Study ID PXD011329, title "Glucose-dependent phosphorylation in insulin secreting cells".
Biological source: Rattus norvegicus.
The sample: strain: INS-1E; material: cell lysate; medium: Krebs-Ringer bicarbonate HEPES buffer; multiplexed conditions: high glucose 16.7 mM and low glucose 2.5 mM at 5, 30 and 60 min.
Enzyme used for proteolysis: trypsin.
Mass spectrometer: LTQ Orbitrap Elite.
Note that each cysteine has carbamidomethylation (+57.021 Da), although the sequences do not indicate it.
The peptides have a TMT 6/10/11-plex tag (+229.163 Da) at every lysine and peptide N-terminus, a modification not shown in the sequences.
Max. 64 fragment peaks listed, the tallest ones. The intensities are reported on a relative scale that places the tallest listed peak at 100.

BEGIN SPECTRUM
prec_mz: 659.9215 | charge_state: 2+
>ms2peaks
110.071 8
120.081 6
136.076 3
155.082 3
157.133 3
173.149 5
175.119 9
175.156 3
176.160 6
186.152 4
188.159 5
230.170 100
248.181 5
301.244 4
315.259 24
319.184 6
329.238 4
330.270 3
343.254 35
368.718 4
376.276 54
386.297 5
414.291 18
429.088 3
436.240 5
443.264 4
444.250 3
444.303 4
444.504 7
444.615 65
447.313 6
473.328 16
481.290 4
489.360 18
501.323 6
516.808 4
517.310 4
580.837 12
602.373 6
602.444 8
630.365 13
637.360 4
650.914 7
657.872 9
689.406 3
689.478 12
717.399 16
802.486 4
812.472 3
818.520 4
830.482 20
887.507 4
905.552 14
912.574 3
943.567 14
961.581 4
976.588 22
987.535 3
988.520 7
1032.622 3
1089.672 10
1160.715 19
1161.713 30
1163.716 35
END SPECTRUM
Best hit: IAMREIK (prob. 50%); or LATSLVEK (prob. 10%)
Another sequence also explains some of the peaks.
Observed mass: 1317.828 Da
Ions assigned for the first candidate: 376.276 y1; 489.360 y2; 905.552 y5; 976.588 y6; 343.254 b1; 414.291 b2; 830.482 b5; 943.567 b6; 812.472 b5-H2O; 315.259 a1; 386.297 a2; 802.486 a5; 650.914 precursor-H2O^2; 230.170 cleaved tag